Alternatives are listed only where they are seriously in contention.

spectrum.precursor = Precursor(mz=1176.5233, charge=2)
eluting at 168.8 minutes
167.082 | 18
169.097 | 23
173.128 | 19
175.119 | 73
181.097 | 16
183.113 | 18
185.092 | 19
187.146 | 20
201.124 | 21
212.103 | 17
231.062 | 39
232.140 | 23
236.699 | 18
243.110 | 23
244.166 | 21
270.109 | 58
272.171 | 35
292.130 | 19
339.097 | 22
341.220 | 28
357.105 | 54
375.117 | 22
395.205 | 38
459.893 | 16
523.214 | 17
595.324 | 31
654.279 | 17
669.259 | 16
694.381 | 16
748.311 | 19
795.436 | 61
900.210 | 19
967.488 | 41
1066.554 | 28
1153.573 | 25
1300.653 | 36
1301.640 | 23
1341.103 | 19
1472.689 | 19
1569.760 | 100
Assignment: DDGSFFNPGDFSVGDTVSIYGR
Confidence: confident, 99%
Calculated mass: 2351.0342 Da
Precursor error: -0.9 ppm
Share of listed intensity explained: 67%
Bond coverage: 15 of 21
Order not shown by the fragments: G3-S4, G9-D10, G14-D15, S18-I19
Fragment ions: 173.128 int(TV-CO), 175.119 y(1), 183.113 int(TV-H2O), 201.124 int(TV), 212.103 int(NP), 231.062 b(2), 232.140 y(2), 270.109 int(PGD), 292.130 int(GSF), 357.105 b(4)-H2O, 375.117 b(4), 395.205 y(3), 595.324 y(5), 669.259 b(6), 694.381 y(6), 795.436 y(7), 967.488 y(9), 1066.554 y(10), 1153.573 y(11), 1300.653 y(12), 1472.689 y(14), 1569.760 y(15)

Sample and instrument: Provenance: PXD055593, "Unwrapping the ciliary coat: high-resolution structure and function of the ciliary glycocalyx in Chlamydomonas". Source organism: Chlamydomonas reinhardtii. Conditions of this sample: strain: M32; genotype: wild type; material: isolated cilia. Enzyme: trypsin. Peptides were fragmented with HCD and the spectra were recorded on Q Exactive HF.